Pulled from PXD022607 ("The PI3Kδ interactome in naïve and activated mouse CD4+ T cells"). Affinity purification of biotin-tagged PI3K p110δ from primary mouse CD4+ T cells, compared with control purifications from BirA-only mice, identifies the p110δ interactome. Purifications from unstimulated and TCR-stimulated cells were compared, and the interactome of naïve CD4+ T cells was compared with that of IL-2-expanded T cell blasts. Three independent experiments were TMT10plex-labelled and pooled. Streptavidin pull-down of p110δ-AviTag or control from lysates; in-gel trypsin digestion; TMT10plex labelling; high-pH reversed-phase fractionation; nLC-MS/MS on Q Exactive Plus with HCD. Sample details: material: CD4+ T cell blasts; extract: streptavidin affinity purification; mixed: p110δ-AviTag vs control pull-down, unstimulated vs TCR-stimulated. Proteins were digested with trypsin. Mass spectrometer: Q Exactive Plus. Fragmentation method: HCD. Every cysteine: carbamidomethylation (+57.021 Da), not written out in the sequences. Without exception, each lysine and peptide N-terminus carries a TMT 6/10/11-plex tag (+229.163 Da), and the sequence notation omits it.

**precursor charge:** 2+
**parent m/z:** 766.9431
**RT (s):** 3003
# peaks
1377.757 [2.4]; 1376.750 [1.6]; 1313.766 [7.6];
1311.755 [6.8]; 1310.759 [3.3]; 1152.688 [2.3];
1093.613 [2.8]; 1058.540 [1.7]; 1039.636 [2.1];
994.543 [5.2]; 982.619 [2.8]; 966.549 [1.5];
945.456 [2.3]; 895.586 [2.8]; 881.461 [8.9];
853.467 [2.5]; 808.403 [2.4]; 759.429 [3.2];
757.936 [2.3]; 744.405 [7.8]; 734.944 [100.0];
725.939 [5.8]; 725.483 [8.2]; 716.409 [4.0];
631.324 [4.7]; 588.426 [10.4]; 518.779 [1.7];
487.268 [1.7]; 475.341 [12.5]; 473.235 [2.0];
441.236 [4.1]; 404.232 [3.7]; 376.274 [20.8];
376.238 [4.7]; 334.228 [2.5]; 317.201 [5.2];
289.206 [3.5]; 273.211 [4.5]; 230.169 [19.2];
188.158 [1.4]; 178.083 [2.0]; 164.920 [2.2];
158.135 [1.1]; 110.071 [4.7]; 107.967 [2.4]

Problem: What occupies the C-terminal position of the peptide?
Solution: Lysine, K.

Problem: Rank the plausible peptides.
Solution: SSM[Oxidation]SGLHLVK (confidence 99%)

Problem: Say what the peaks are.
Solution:
y1: 376.274
y2: 475.341
y3: 588.426
y4: 725.483
y6: 895.586
y7: 982.619
b1: 317.201
b2: 404.232
b6: 808.403
b7: 945.456
b7²⁺: 473.235
b8: 1058.540
y9-CH4SO: 1152.688
b3-CH4SO: 487.268
b5-CH4SO: 631.324
b6-CH4SO: 744.405
b7-CH4SO: 881.461
b8-CH4SO: 994.543
b9-CH4SO: 1093.613
a1: 289.206
a2: 376.238
precursor-CH4SO²⁺: 734.944
precursor-H2O²⁺: 757.936
imm. H: 110.071
whole tag: 230.169

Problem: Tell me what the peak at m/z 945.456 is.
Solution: Identity of m/z 945.456: b7 - the first 7 residues (SSMSGLH), charge 1+.

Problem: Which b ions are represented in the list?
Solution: b1, b2, b6, b7 and b8.

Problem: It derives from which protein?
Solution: Acetyl-CoA carboxylase 1 (Acaca, Q5SWU9), residues 76 to 85.